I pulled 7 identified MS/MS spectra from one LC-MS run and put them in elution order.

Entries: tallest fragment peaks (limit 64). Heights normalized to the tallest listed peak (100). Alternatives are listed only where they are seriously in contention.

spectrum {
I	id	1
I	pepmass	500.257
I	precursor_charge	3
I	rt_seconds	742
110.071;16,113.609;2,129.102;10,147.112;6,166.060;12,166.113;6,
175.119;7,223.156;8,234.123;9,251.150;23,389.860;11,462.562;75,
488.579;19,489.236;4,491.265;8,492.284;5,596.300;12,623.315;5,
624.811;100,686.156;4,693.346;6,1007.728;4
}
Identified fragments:
- y1, 175.119
- y2(2+), 166.113
- y10(2+), 596.300
- y11(2+), 624.811
- y12(2+), 693.346
- y12(3+), 462.562
- b2, 251.150
- a2, 223.156
- immonium H, 110.071
Best candidate: IHGC(+57.02)TAQLSAERR (confidence 0.90)

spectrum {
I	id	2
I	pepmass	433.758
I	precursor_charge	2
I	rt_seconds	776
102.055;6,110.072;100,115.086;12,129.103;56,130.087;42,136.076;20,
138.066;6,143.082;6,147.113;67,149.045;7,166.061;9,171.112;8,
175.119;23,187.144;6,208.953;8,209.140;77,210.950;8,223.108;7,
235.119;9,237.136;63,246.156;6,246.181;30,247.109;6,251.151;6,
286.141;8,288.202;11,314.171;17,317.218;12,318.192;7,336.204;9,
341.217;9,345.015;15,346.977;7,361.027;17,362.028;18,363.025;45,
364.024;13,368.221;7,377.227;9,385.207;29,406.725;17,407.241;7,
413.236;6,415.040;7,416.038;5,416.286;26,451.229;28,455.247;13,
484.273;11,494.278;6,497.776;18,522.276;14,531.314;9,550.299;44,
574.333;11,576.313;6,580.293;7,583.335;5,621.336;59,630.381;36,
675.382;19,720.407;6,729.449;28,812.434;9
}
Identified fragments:
- y1, 147.113
- y2, 246.181
- y3, 317.218
- y4, 416.286
- y5, 531.314
- y6, 630.381
- y7, 729.449
- b2, 237.136
- b3, 336.204
- b4, 451.229
- b5, 550.299
- b6, 621.336
- b7, 720.407
- y1-H2O, 129.103
- y1-NH3, 130.087
- b3-H2O, 318.192
- a2, 209.140
- VA internal, 171.112
- DVA internal, 286.141
- VVD internal, 314.171
- VDVA internal, 385.207
- immonium H, 110.072
Best candidate: HVVDVAVK (confidence 0.99)

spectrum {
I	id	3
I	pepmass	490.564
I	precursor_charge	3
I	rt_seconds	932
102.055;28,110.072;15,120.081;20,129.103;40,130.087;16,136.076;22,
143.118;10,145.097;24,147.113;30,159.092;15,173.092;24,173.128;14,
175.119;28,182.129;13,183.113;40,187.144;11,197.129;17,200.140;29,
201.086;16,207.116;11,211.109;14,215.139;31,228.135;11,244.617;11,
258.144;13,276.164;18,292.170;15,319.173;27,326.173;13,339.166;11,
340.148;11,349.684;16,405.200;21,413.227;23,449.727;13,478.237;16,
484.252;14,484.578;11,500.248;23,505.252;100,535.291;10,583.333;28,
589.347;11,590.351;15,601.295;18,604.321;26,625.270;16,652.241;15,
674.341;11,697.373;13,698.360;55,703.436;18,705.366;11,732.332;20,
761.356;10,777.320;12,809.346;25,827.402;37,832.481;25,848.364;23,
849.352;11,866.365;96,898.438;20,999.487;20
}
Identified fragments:
- y1, 175.119
- y5, 625.270
- b5, 601.295
- b6, 732.332
- b7-H2O, 827.402
- immonium E, 102.055
Best candidate: RVTDEMLM(+15.99)ESSR (confidence 0.90)

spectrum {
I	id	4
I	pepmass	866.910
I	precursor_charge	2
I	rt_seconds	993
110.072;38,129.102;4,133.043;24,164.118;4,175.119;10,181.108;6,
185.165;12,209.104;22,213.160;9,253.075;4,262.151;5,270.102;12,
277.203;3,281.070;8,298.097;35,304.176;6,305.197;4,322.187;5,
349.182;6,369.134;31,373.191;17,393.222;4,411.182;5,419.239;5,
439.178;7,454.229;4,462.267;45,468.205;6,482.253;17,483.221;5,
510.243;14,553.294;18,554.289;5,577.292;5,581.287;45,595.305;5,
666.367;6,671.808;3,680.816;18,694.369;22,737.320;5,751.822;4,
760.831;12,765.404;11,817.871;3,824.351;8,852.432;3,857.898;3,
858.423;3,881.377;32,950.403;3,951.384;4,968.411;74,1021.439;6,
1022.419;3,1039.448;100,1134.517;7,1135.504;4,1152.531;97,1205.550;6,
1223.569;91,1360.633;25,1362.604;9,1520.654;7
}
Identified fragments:
- y1, 175.119
- y2, 262.151
- y3, 349.182
- y4, 462.267
- y5, 577.292
- y6, 737.320
- y7, 824.351
- y8, 881.377
- y9, 968.411
- y10, 1039.448
- y11, 1152.531
- y12, 1223.569
- y13, 1360.633
- y13(2+), 680.816
- y14, 1520.654
- y14(2+), 760.831
- b2, 213.160
- b3, 373.191
- b4, 510.243
- b5, 581.287
- b6, 694.369
- b7, 765.404
- b8, 852.432
- y9-H2O, 950.403
- y9-NH3, 951.384
- y10-H2O, 1021.439
- y10-NH3, 1022.419
- y11-H2O, 1134.517
- y11-NH3, 1135.504
- y12-H2O, 1205.550
- y13-H2O(2+), 671.808
- y14-H2O(2+), 751.822
- a2, 185.165
- a4, 482.253
- a5, 553.294
- precursor-H2O(2+), 857.898
- HA-CO internal, 181.108
- HA internal, 209.104
- C(+57.02)H-CO internal, 270.102
- C(+57.02)H internal, 298.097
- HAL internal, 322.187
- C(+57.02)HA internal, 369.134
- HALA internal, 393.222
- LC(+57.02)H internal, 411.182
- immonium H, 110.072
- immonium C(cam), 133.043
Best candidate: VLC(+57.02)HALASGSC(+57.02)DLSSR (confidence 0.99)

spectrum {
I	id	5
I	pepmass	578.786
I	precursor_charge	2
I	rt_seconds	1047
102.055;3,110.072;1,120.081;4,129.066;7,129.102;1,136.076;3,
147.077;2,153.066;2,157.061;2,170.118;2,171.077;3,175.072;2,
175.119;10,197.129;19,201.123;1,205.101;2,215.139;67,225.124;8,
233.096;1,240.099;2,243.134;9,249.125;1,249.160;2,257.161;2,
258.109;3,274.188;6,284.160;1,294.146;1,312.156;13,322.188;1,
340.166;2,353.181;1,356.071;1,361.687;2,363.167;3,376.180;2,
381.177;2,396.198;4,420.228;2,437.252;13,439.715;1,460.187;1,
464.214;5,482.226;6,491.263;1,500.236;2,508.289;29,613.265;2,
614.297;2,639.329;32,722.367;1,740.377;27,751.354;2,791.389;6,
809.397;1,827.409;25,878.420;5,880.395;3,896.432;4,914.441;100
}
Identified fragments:
- y1, 175.119
- y2, 274.188
- y3, 437.252
- y4, 508.289
- y5, 639.329
- y6, 740.377
- y7, 827.409
- y8, 914.441
- b2, 243.134
- y2-NH3, 257.161
- y3-NH3, 420.228
- y4-NH3, 491.263
- y6-H2O, 722.367
- y6-H2O(2+), 361.687
- y7-H2O, 809.397
- y8-H2O, 896.432
- b2-H2O, 225.124
- b3-H2O, 312.156
- b5-H2O, 500.236
- a1, 102.055
- a2, 215.139
- SS-CO internal, 147.077
- SS-H2O internal, 157.061
- SS internal, 175.072
- IS internal, 201.123
- TM-CO internal, 205.101
- TM internal, 233.096
- immonium Y, 136.076
Best candidate: EISSTMAYVR (confidence 0.99)

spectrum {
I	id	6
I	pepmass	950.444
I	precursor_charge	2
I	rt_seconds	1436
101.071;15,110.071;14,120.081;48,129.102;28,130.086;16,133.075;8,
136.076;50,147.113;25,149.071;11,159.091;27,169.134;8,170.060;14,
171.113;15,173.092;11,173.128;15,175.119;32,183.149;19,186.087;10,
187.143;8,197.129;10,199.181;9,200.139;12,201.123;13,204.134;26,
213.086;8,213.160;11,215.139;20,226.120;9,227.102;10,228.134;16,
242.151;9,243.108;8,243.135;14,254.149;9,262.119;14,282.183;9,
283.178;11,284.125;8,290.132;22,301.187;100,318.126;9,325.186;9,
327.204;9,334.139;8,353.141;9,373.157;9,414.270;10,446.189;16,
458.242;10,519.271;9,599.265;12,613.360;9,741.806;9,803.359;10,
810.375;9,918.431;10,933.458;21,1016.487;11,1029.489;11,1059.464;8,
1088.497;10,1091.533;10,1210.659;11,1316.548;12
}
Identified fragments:
- y1, 147.113
- y2, 204.134
- y3, 301.187
- y4, 414.270
- y9, 933.458
- b2, 318.126
- b3, 446.189
- y1-H2O, 129.102
- y1-NH3, 130.086
- y3-H2O, 283.178
- b6-NH3, 803.359
- a2, 290.132
- AFD internal, 334.139
- immonium Q, 101.071
- immonium F, 120.081
- immonium W, 159.091
Best candidate: WMQFNLM(+15.99)GAFDELPGK (confidence 0.90)

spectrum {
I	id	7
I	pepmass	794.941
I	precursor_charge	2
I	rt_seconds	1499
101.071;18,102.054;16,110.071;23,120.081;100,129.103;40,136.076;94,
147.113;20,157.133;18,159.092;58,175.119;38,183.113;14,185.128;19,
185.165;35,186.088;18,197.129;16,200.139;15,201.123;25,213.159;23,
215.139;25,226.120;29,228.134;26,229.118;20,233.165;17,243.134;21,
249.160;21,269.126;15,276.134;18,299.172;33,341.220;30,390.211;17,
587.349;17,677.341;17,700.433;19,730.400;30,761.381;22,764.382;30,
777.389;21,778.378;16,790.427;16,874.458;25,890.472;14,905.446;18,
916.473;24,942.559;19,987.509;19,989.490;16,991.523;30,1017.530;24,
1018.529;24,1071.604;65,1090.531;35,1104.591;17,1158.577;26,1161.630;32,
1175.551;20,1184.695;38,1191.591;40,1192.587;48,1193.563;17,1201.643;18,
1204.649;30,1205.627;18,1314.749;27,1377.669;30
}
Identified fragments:
- y1, 175.119
- y7, 777.389
- y8, 890.472
- y9, 991.523
- y10, 1104.591
- y11, 1161.630
- immonium E, 102.054
Best candidate: SGLGLGLTIVESMVGR (confidence 0.90)

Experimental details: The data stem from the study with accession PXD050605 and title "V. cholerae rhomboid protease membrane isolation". Species of origin: Vibrio cholerae O1 biovar El Tor str. N16961. Sample conditions: strain: N16961; material: membrane fraction; fraction: gel band 10. The protease here was trypsin. Instrument of acquisition: Orbitrap Fusion Lumos.